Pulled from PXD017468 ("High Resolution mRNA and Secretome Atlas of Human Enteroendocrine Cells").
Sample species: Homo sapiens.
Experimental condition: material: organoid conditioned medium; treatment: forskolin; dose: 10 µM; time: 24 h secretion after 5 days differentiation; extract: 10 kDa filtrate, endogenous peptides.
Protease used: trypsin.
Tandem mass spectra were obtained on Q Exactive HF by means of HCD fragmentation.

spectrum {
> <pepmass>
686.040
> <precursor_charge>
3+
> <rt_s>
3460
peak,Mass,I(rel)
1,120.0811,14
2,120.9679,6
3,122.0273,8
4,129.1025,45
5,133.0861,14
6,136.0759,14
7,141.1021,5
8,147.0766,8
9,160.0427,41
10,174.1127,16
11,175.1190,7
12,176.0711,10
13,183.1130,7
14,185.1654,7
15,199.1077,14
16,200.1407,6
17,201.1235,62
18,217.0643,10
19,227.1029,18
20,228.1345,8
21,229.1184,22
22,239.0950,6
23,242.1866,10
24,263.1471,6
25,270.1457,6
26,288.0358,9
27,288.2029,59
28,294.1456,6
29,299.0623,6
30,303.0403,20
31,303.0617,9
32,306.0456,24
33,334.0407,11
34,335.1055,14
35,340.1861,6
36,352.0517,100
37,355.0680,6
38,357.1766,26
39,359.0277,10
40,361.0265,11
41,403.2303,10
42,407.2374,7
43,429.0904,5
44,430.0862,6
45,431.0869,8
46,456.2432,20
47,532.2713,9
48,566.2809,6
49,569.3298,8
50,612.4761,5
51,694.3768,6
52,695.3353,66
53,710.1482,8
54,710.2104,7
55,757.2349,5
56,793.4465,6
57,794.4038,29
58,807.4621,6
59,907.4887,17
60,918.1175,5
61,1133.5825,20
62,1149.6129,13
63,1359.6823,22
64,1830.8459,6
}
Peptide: DLQVLKPEPELVYEDLR [99%]
Mods: none; Cleavages seen: 13 of 16; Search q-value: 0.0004; Protein match: Polymeric immunoglobulin receptor (PIGR, P01833); Position in protein: 234-250; Taxon: Homo sapiens; Measured neutral mass: 2055.098 Da; Termini: one end was not made by the enzyme; Stretches of unproven order: D1-L2, P7-E8, P9-E10
Interpreted peaks: y1 175.1190, y2 288.2029, y3 403.2303, y4 532.2713, y5 695.3353, y6 794.4038, y7 907.4887, y9 1133.5825, y11 1359.6823, b2 229.1184, b3 357.1766, b4 456.2432, b5 569.3298, b10 1149.6129, a2 201.1235, PE-CO internal 199.1077, QV-CO internal 200.1407, PE internal 227.1029, QV internal 228.1345, LK internal 242.1866, PEL internal 340.1861, PEPEL internal 566.2809, imm(Y) 136.0759